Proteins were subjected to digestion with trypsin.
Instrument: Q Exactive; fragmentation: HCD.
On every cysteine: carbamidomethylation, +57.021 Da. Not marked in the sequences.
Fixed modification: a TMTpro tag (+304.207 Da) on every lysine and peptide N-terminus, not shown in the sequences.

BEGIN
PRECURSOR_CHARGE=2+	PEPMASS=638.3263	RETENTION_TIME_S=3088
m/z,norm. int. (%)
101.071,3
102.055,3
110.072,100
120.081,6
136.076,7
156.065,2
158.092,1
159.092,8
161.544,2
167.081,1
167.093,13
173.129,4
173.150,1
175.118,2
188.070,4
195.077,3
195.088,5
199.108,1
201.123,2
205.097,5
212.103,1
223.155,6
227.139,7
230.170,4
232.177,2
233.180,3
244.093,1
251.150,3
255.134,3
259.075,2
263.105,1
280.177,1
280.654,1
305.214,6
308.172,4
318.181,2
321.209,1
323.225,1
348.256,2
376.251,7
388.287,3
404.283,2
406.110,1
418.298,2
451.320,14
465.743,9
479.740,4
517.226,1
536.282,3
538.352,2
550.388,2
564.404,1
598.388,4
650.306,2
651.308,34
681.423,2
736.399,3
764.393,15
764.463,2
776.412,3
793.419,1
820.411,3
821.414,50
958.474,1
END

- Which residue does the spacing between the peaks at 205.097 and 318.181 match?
  Delta = 113.084; match: leucine or isoleucine (L/I) (residue mass 113.084).

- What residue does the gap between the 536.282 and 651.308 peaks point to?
  The spacing of 115.026 matches aspartate (D), whose residue mass is 115.027.

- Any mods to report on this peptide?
  No.

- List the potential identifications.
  {"ACDLGHIW": "99%"}

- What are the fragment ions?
  110.072 H immonium
159.092 W immonium
167.093 int. GH-CO
195.088 int. GH
205.097 y_1
223.155 int. HI-CO
251.150 int. HI
305.214 tag ion
308.172 int. LGH
318.181 y_2
348.256 a_1
376.251 b_1
479.740 b_6 2+
536.282 b_2
651.308 b_3
736.399 a_4
764.393 b_4
793.419 a_5
821.414 b_5
958.474 b_6

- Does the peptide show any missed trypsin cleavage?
  None were missed.

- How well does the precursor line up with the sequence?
  Using the theoretical m/z of 638.3274, one obtains an error of -1.7 ppm.

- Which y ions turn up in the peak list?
  y1 and y2.